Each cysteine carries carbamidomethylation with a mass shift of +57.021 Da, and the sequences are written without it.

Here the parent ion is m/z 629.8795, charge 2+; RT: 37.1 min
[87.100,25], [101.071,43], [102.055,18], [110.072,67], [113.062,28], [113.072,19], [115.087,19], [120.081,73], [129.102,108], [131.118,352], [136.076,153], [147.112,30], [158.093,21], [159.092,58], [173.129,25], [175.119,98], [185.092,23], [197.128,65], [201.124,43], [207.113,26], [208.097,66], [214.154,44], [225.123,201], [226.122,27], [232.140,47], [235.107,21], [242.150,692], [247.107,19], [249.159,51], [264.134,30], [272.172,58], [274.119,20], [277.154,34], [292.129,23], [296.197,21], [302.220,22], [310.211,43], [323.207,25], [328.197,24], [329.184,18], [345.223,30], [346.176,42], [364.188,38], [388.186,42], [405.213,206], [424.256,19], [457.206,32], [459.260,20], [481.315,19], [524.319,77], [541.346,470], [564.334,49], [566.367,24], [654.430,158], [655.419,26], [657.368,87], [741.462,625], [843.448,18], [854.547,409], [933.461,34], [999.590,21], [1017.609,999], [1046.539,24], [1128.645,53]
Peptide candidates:
#1 LQYLSLPVLGR	99%
PTMs: none
Elemental formula: C59H99N15O15
Precursor mass error: -0.0 ppm
Share of listed intensity explained: 77%
Backbone bonds with an ion: 8 of 10
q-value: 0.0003
From protein: Complement factor D (CFD, A0A452QMJ5)
Precursor neutral mass: 1257.744 Da
Ions assigned:
- 101.071: imm Q
- 136.076: imm Y
- 158.093: y1-17
- 173.129: int. LS-28
- 175.119: y1
- 197.128: int. PV
- 201.124: int. LS
- 214.154: a2
- 225.123: b2-17
- 232.140: y2
- 242.150: b2
- 249.159: int. YL-28
- 264.134: int. QY-28
- 277.154: int. YL
- 292.129: int. QY
- 310.211: int. LPV
- 328.197: y3-17
- 345.223: y3
- 346.176: int. YLS-18
- 364.188: int. YLS
- 388.186: b3-17
- 405.213: b3
- 524.319: y5-17
- 541.346: y5
- 564.334: y10-18^2+
- 654.430: y6
- 741.462: y7
- 854.547: y8
- 999.590: y9-18
- 1017.609: y9
- 1128.645: y10-17

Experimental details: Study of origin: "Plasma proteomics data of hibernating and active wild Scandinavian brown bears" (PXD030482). Organism(s): Ursus arctos arctos. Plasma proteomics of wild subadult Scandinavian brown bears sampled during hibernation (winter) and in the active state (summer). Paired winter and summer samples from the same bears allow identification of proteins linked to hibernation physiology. Recorded for this sample: material: blood plasma (EDTA); extract: 50K MWCO filter permeate. Digestion was done with trypsin. Measured on Q Exactive HF (HCD).